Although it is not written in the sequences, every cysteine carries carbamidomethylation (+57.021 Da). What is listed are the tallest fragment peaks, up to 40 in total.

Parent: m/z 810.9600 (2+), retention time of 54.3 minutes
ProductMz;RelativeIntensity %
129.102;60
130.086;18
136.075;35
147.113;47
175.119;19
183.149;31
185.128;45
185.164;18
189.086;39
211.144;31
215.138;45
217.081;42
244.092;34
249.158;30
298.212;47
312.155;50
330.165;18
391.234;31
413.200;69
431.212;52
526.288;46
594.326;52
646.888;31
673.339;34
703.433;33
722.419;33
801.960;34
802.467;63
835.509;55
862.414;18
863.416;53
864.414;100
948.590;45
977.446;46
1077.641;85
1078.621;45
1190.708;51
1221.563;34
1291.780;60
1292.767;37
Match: DTLTLEILKSTMKK, 90%
Elemental formula: C71H129N17O23S
Calculated mass: 1619.9168 Da
Precursor error: -7.0 ppm
Intensity explained: 55%
Backbone bonds with an ion: 9 of 13
Precursor neutral mass: 1619.905 Da
Order not fixed by the main ion series: D1-T2, S10-K13
Ions assigned:
mz,ion
129.102,y1-H2O
130.086,y1-NH3
147.113,y1
189.086,a2
215.138,int TL
217.081,b2
312.155,b3-H2O
330.165,b3
413.200,b4-H2O
431.212,b4
526.288,b5-H2O
594.326,y5
673.339,b6
722.419,y6
801.960,precursor-H2O++
802.467,precursor-H2O++ iso1
835.509,y7
948.590,y8
1077.641,y9
1190.708,y10

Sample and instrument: The sample was taken from Homo sapiens. Protease for the digest: trypsin. Fragmentation method: HCD.